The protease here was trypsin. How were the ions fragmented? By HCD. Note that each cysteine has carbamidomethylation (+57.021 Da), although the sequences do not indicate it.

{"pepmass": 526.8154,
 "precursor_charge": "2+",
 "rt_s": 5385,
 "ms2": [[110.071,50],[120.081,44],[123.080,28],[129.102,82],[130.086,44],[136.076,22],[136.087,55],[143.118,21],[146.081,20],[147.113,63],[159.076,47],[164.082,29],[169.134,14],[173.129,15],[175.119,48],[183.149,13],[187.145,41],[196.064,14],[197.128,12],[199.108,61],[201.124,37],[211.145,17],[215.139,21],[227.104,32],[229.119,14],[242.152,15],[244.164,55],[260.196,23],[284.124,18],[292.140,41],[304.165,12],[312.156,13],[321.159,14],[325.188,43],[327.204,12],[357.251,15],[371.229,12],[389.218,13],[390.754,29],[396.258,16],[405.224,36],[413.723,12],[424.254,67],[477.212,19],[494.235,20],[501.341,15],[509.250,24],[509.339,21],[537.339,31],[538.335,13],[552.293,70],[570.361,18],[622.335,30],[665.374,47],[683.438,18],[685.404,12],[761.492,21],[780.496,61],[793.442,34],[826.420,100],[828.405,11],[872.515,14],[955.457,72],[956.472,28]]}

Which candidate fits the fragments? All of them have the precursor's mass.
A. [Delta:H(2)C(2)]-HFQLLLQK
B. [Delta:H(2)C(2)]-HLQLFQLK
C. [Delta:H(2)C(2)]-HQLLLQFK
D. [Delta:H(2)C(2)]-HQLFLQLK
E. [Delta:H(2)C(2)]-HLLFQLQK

(D)
Count the b and y ions that match: 5 for A, 6 for B, 5 for C, 10 for D and 3 for E.

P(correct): 85%
Ion assignments: 147.11 [y1] | 260.20 [y2] | 501.34 [y4] | 761.49 [y6] | 164.08 [b1] | 292.14 [b2] | 405.22 [b3] | 552.29 [b4] | 665.37 [b5] | 793.44 [b6] | 129.10 [y1-H2O] | 130.09 [y1-NH3] | 371.23 [y3-NH3] | 136.09 [a1] | 389.22 [internal-QLF] | 110.07 [imm H] | 120.08 [imm F]